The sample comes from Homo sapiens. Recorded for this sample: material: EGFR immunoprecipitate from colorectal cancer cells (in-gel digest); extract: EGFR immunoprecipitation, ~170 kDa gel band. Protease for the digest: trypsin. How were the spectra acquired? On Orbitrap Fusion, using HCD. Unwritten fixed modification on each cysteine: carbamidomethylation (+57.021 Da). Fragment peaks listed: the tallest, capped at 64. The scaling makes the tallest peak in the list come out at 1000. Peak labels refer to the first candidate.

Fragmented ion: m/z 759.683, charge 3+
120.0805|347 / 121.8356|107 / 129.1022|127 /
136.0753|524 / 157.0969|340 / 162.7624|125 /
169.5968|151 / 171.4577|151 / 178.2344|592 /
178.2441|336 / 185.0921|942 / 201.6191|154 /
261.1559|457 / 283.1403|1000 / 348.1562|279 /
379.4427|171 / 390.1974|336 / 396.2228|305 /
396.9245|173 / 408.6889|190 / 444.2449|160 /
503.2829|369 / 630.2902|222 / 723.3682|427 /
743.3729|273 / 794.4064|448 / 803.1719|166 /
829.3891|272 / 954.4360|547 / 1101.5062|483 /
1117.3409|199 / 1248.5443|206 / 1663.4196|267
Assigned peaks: internal PGQ 283.1403, b2 185.0921, y9 954.4360, imm. Y 136.0753, y10 1101.5062, y3 261.1559, y8 794.4064, y7 723.3682, y5 503.2829, imm. F 120.0805, a2 157.0969, y4 390.1974, internal PGQI 396.2228, b3 348.1562, b7 743.3729, b6 630.2902, y1-H2O 129.1022
Shortlist:
* [Delta:H(2)C(2)]-SAYPGQITSNMFCAGYLEGGK 0.80
Precursor neutral mass: 2276.027 Da